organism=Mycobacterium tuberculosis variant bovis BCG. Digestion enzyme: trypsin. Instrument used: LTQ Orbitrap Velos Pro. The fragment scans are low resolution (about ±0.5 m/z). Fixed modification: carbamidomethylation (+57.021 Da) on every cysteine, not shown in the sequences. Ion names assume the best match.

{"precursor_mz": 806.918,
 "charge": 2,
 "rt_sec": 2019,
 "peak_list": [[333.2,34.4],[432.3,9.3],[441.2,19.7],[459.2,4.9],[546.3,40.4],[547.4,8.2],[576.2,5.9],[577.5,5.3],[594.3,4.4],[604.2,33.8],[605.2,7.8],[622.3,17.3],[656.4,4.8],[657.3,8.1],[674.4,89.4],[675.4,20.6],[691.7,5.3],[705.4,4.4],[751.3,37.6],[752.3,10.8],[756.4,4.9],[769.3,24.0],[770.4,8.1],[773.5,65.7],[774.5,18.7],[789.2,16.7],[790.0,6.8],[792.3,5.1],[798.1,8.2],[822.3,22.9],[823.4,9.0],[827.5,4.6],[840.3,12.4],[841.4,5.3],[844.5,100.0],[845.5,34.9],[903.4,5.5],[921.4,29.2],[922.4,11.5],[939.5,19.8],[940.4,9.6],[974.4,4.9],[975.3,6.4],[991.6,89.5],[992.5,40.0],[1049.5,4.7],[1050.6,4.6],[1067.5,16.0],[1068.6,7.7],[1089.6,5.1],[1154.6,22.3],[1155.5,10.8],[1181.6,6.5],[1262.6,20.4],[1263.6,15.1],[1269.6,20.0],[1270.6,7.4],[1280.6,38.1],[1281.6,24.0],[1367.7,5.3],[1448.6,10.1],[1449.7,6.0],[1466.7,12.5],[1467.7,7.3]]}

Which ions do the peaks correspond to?
ion	m/z
y3	333.2
y4	432.3
y5	546.3
y6	674.4
y7	773.5
y8	844.5
y9	991.6
y10	1154.6
y11	1269.6
b4	459.2
b5	622.3
b6	769.3
b7	840.3
b8	939.5
b9	1067.5
b10	1181.6
b11	1280.6
b12	1367.7
y6-H2O	656.4
y6-NH3	657.3
y7-NH3	756.4
y8-NH3	827.5
y9-NH3	974.4
b4-H2O	441.2
b5-H2O	604.2
b6-H2O	751.3
b7-H2O	822.3
b8-H2O	921.4
b9-H2O	1049.5
b11-H2O	1262.6
b13-H2O	1448.6
a5	594.3
b13 or y13-NH3	1466.7
precursor-H2O 2+	798.1
y5 iso1	547.4
y6 iso1	675.4
b6-H2O iso1	752.3
b6 iso1	770.4
y7 iso1	774.5
b7-H2O iso1	823.4
b7 iso1	841.4
y8 iso1	845.5
b8-H2O iso1	922.4
b8 iso1	940.4
y9 iso1	992.5
b9 iso1	1068.6
y10 iso1	1155.5
y11 iso1	1270.6
b11 iso1	1281.6

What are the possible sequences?
ETLDYFAVQNVSVK, 99%

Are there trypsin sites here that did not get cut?
Missed cleavages: none.